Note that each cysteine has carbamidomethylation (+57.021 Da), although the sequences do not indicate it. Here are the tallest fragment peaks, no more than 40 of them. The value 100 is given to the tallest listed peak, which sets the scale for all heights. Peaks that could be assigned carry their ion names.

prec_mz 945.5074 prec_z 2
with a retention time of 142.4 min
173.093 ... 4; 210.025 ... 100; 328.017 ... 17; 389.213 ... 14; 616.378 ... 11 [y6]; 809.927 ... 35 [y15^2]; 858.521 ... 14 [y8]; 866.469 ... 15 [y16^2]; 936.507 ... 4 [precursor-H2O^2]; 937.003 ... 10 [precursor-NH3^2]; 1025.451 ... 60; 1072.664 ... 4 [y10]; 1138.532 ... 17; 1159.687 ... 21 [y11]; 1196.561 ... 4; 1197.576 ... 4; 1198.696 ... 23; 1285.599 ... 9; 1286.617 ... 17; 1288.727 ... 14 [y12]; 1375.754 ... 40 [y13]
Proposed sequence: ASIGWSESTLNKGVLATR (prob. 90%)
PTMs: none
Elemental formula: C82H136N24O27
Share of listed intensity explained: 38%
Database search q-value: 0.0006
From protein: Outer membrane protein assembly factor BamA (bamA, Q88HI4)
Position in protein: 564-581
Organism: Pseudomonas putida
Residues the ladder does not order: A1-S2, G4-W5, T9-L10, N11-K12, G13-R18

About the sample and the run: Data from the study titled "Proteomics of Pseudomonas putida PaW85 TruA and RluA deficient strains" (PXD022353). Sample organism: Pseudomonas putida KT2440. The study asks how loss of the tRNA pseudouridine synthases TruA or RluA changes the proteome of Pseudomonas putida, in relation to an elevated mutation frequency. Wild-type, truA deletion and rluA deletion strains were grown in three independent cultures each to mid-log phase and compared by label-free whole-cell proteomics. Recorded for this sample: strain: PaW85 (KT2440 isogenic); material: whole cells; genotype: rluA deletion; medium: M9 glucose + casamino acids; time: mid-log phase. Enzyme used for proteolysis: trypsin. Mass spectrometer used: LTQ Orbitrap XL.